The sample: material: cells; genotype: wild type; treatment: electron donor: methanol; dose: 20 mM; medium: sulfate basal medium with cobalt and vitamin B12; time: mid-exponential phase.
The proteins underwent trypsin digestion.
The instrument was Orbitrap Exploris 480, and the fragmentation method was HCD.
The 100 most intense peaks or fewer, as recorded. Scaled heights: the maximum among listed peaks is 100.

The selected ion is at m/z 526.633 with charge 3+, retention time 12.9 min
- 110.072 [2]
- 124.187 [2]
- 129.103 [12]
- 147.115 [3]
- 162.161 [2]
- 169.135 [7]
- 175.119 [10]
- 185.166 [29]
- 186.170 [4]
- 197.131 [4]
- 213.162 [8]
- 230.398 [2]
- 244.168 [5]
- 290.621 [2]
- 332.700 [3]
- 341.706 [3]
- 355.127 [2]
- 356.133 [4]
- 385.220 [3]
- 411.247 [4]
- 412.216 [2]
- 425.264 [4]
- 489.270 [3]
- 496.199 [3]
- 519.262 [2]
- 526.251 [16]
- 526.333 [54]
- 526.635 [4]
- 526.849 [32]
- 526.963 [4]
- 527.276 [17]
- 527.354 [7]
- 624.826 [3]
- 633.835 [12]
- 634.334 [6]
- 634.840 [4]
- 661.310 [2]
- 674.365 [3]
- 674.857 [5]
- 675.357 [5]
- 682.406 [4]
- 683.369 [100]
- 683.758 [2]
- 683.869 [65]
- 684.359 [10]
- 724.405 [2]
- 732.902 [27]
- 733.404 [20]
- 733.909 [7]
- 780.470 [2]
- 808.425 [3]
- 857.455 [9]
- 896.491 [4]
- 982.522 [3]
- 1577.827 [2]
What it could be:
  LVVERPSDEKLHR (0.99)
Modifications: none; Theoretical neutral mass: 1576.8685 Da; Share of listed intensity explained: 60%; Bond coverage: 6 of 12; From protein: Large ribosomal subunit protein uL6 (rplF, A0A1M4YZX7); Precursor neutral mass: 1576.877 Da
Peak assignments: imm H (110.07), y1 (175.12), a2 (185.17), a2 M+1 (186.17), b2 (213.16), y5-H2O++ (332.70), y5++ (341.71), internal VER (385.22), y3 (425.26), precursor+++ (526.64), y10-H2O++ (624.83), y10++ (633.84), y10++ M+1 (634.33), y10++ M+2 (634.84), y11-H2O++ (674.37), y11-NH3++ (674.86), y11-NH3++ M+1 (675.36), y5 (682.41), y11++ (683.37), y11++ M+1 (683.87), y12++ (732.90), y12++ M+1 (733.40), y12++ M+2 (733.91), b8 (896.49)